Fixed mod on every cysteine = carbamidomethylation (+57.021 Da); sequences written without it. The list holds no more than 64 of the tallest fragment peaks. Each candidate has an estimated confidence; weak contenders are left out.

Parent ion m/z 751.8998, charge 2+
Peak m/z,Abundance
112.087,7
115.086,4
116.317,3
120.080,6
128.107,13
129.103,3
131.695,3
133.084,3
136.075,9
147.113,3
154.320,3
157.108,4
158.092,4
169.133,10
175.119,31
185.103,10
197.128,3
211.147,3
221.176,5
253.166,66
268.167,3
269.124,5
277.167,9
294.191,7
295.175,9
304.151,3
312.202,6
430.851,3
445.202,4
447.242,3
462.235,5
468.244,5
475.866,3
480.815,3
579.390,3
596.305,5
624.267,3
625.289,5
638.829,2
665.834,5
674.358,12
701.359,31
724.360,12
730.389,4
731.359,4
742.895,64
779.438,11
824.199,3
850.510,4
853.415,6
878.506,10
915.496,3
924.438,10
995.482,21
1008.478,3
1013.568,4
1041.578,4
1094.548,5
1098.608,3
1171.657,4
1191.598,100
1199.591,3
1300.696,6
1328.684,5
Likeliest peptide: [Acetyl]-LRPVAAEVYGTER
How sure: confident
Modified residues: acetylation on the N-terminus; Molecular formula: C66H107N19O21; Organism: Homo sapiens
Ion assignments: y1 (175.119); y4 (462.235); y5 (625.289); y6 (724.360); y7 (853.415); y8 (924.438); y9 (995.482); y10 (1094.548); y11 (1191.598); y11^2 (596.305); y12^2 (674.358); b2 (312.202); b7 (779.438); b8 (878.506); b9 (1041.578); b10 (1098.608); b12 (1328.684); y1-H2O (157.108); y1-NH3 (158.092); y4-NH3 (445.202); y12-NH3^2 (665.834); b2-H2O (294.191); b2-NH3 (295.175); a1 (128.107); a8 (850.510); a12 (1300.696); parent-H2O^2 (742.895); int PV-CO (169.133); int PV (197.128); int PVA (268.167); int PVAAE (468.244); R-NH3 immonium (112.087); Y immonium (136.075)

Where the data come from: Species of origin: Homo sapiens. The proteins underwent trypsin digestion. Fragmentation method: HCD.